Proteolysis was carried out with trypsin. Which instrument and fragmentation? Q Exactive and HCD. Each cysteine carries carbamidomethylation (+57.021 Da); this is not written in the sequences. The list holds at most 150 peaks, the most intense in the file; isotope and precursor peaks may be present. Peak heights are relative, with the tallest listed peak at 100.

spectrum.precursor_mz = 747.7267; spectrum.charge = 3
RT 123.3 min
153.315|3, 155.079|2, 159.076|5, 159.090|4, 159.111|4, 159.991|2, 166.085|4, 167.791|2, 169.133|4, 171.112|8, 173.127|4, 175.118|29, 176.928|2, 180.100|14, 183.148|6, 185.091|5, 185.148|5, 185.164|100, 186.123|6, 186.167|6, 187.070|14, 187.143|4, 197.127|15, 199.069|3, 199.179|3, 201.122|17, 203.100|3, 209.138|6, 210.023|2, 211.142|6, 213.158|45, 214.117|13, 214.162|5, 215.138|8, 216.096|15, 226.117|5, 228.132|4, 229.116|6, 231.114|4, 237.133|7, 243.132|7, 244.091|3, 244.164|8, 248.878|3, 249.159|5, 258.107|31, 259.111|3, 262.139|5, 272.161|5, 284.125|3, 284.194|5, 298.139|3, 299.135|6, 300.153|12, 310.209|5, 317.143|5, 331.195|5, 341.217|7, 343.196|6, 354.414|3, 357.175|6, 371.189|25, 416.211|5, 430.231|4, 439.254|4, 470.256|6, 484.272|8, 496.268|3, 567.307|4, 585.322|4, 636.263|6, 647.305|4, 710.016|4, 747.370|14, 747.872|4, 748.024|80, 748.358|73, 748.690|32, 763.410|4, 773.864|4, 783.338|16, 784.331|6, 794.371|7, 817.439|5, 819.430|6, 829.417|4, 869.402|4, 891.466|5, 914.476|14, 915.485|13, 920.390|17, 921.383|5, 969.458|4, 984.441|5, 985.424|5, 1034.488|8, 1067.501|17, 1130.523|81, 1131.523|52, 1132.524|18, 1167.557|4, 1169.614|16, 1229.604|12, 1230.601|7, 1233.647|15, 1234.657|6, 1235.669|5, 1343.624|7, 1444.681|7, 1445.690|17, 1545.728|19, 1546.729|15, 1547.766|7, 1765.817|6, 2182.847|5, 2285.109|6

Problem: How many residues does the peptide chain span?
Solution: A total of 20 residues.

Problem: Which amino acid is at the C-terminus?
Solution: It is lysine (K).

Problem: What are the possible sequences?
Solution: IVAGELLTTNVPIHFMNEDK
Est. probability: 0.99

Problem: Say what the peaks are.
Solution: a2 (185.16) | y9 (1130.52) | y9 isotope (1131.52) | b2 (213.16) | internal AGE (258.11) | internal AGEL (371.19) | y13 (1545.73) | y9 2nd isotope (1132.52) | y7 (920.39) | y6 (783.34) | y13 isotope (1546.73) | internal GEL (300.15) | y10 (1229.60) | b4 (341.22) | y12 (1444.68) | y11 (1343.62) | y10 isotope (1230.60) | b5 (470.26) | a2 isotope (186.17) | internal VAGE (357.18) | internal TTN-H2O (299.14) | y5 (636.26) | b2 isotope (214.16) | y2 (262.14) | b3 (284.19) | internal TTN (317.14) | internal TTNV (416.21) | internal VPI (310.21) | internal VAG (228.13) | internal AGE isotope (259.11)